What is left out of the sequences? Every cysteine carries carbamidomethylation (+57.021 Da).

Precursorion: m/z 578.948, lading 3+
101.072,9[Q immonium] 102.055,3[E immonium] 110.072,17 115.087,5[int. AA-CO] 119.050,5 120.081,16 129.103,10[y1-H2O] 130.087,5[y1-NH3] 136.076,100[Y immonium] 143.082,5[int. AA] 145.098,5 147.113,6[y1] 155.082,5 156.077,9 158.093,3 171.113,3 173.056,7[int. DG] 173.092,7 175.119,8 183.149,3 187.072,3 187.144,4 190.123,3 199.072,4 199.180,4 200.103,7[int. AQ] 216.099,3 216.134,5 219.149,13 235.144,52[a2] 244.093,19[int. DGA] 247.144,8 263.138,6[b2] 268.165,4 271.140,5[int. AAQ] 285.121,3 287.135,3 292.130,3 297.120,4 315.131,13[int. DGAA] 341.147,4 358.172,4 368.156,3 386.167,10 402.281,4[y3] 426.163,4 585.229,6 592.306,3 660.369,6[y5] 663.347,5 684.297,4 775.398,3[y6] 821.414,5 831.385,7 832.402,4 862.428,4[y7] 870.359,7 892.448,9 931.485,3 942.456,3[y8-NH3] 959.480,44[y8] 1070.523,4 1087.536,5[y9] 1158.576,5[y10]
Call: YVDGAAAQPSDEEVRK
P(correct): 99%
Theoretical neutral mass: 1733.8220 Da | Explained intensity: 59% | Backbone bonds with an ion: 9 of 15 | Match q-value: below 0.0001 | Protein match: Receptor family ligand-binding protein (L490_1548, A0ABR4R950) | Location: 382-397 | Species: Bordetella bronchiseptica | Stretches of unproven order: Y1-V2, D3-A6, V14-R15

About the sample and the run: The sample was taken from Bordetella bronchiseptica. Sample details: material: cells; medium: Stainer-Scholte medium. Proteins were digested with trypsin. The data come from Q Exactive.